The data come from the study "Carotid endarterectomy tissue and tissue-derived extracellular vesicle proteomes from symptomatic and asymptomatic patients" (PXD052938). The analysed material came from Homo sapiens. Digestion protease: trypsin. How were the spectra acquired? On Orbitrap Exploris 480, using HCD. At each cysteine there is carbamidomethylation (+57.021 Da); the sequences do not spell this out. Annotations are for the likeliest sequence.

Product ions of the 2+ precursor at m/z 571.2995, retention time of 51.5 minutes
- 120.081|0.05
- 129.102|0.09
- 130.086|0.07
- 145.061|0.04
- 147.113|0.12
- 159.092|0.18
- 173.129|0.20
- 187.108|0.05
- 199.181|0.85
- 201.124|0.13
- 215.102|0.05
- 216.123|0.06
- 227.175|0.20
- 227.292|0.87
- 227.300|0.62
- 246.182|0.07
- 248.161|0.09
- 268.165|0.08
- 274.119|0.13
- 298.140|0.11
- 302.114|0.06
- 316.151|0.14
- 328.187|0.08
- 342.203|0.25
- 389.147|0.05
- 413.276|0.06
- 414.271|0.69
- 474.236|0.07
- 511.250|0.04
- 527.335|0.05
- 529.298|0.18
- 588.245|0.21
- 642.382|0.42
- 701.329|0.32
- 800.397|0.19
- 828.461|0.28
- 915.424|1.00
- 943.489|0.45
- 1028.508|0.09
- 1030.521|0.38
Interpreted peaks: 915.424 [y7]; 199.181 [a2]; 701.329 [y5]; 342.203 [b3]; 588.245 [y4]; 227.175 [b2]; 800.397 [y6]; 1028.508 [y8]; 328.187 [internal-IDV]
Interpretation: LIDVISM(+31.99)YR
Certainty: very likely, 85%
Also possible: none in contention
Molecular formula: C50H84N12O16S
Monoisotopic mass: 1140.5849 Da
Mass error: -0.4 ppm
Explained intensity: 35%
Bond coverage: 5 of 8
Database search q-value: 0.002
Residues whose order the peaks leave open: S6-R9